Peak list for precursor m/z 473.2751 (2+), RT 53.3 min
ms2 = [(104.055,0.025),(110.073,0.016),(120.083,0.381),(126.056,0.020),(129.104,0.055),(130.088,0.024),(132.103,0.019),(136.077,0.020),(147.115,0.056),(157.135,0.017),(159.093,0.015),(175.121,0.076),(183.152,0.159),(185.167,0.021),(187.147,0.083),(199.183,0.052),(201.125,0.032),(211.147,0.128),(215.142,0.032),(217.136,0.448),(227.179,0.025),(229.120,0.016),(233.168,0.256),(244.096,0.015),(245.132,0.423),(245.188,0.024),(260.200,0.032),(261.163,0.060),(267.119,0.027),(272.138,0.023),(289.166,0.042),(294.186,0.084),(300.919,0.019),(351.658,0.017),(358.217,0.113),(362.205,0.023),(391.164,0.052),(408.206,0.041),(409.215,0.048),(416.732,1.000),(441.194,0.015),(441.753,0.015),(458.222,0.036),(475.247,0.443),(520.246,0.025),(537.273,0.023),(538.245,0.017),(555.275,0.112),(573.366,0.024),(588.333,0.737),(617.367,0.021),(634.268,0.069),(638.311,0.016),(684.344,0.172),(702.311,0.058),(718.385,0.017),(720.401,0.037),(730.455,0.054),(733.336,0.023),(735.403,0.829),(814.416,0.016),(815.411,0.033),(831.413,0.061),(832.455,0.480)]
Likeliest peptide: IPFIWNR
Confidence: 99%
Alternative assignments: none
Modified residues: none
Elemental formula: C47H68N12O9
Theoretical neutral mass: 944.5232 Da
Mass error: +13.1 ppm
Intensity explained: 77%
Cleavages seen: 6 of 6
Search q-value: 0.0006
Species: Carnobacterium maltaromaticum
Peak assignments: 416.73 y6++; 735.40 y5; 588.33 y4; 832.46 y6; 217.14 PF-CO internal; 475.25 y3; 245.13 PF internal; 120.08 imm. F; 233.17 FI-CO internal; 183.15 a2; 211.15 b2; 358.22 b3; 175.12 y1; 261.16 FI internal; 289.17 y2; 458.22 y3-NH3; 272.14 y2-NH3; 159.09 imm. W

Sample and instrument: Sample details: material: bacterial cells; medium: meat simulation medium; time: exponential growth phase. Proteins were subjected to digestion with trypsin. Mass spectrometer Q Exactive HF-X, fragmentation HCD.